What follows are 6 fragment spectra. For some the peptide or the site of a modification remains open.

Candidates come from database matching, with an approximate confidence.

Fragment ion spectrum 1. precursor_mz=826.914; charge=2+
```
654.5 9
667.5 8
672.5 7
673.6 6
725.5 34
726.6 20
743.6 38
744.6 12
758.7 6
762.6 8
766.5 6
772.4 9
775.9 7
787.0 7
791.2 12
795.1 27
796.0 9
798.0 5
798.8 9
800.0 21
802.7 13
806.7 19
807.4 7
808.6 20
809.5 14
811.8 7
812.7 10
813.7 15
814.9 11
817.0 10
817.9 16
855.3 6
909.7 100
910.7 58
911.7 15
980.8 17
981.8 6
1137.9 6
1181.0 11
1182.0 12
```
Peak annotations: 654.5 b7-H2O; 672.5 b7; 725.5 b8-H2O; 726.6 b8-H2O isotope; 743.6 b8; 744.6 b8 isotope; 791.2 y16(2+); 812.7 y8; 909.7 y9; 910.7 y9 isotope; 980.8 y10; 981.8 y10 isotope; 1137.9 b12
First choice: AEATVAEAPPAEPAAEK at M+1
Probability: 60%

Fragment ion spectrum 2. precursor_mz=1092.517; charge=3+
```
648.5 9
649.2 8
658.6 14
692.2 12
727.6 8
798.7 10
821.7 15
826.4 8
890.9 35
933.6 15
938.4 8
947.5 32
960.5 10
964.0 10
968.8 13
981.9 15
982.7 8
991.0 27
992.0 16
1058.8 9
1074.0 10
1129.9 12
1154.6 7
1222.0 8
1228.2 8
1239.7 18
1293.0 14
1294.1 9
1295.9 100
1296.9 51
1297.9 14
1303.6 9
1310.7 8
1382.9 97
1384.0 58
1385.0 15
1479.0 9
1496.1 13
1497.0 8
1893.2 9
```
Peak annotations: no assignments
First choice: unknown

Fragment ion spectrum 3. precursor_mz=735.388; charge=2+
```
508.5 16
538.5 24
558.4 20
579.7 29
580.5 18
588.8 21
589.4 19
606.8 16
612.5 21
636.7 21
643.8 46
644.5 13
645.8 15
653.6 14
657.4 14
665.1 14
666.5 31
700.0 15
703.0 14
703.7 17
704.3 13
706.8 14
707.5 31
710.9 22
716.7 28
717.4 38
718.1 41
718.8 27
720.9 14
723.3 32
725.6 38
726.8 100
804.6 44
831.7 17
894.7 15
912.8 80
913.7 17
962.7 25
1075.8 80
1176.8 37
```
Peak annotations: 508.5 b5; 558.4 y4; 657.4 y5; 666.5 b7; 726.8 precursor-H2O(2+); 804.6 y6; 894.7 b9-H2O; 912.8 b9; 913.7 b9 isotope; 962.7 y8; 1075.8 y9 or b10; 1176.8 b11
First choice: LPSPLGTFVYTQF
Probability: 98%
Modifications: none; Matched intensity: 43%

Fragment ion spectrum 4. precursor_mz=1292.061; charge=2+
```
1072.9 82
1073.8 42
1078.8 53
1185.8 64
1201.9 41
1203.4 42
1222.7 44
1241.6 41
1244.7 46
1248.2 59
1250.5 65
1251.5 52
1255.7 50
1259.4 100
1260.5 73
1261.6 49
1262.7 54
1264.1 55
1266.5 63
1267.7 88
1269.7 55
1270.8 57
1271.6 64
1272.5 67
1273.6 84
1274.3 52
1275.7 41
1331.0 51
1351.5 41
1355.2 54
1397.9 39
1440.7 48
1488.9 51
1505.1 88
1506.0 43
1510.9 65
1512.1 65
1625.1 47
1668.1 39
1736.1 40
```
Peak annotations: no assignments
First choice: no confident match

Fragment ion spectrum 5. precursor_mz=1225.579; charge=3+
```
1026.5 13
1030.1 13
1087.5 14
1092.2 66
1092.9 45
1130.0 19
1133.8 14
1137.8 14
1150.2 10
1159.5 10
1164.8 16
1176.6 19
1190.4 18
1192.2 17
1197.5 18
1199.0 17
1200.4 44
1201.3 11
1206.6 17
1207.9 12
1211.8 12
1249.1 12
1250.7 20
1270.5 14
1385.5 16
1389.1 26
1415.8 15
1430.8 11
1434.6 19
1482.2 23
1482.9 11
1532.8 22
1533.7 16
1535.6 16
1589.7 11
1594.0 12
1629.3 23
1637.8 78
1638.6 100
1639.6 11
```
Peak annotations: 1026.5 y20(2+); 1092.2 y31(3+); 1200.4 y23(2+); 1250.7 y24(2+); 1389.1 y26(2+); 1482.2 y28(2+); 1532.8 y29(2+); 1589.7 y30(2+); 1637.8 y31(2+)
First choice: SEALPLTADNYTPSYDDNKPN(deam)GTFSSSGIGNALEK
Probability: 70%
Also possible: SEALPLTADNYTPSYDDNKPNGTFSSSGIGN(deam)ALEK [15%]
The doubt is over which residue is modified.

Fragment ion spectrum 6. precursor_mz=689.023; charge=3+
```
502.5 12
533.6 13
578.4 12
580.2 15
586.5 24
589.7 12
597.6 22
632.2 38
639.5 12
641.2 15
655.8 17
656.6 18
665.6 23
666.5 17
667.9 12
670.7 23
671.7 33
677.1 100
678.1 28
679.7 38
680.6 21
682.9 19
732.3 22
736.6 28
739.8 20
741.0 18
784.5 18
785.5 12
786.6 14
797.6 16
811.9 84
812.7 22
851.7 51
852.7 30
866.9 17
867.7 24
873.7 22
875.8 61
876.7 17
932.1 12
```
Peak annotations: 502.5 y4; 632.2 y11(2+); 665.6 y5; 682.9 precursor-H2O(3+); 736.6 y6; 739.8 y13(2+); 784.5 b7-H2O; 785.5 b7-H2O isotope; 811.9 y15(2+); 851.7 y7; 852.7 y7 isotope; 875.8 y16(2+)
First choice: QWQGSSKPNSIDAYLTLR at M+1
Probability: 75%
Also possible: QWQGSSKPN(deam)SIDAYLTLR [10%]
Deamidation and a 13C precursor both add about 1 Da.

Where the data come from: Sample species: Selaginella moellendorffii. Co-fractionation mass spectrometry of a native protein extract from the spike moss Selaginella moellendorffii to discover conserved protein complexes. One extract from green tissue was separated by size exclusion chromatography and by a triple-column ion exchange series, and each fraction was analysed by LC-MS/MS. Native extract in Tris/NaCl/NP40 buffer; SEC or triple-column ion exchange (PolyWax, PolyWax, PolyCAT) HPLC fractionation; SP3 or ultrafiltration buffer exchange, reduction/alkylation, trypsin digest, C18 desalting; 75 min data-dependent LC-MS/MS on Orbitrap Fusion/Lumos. For digestion, trypsin was used. MS/MS acquired on Orbitrap Fusion Lumos. MS2 resolution: low (0.5 m/z tolerance).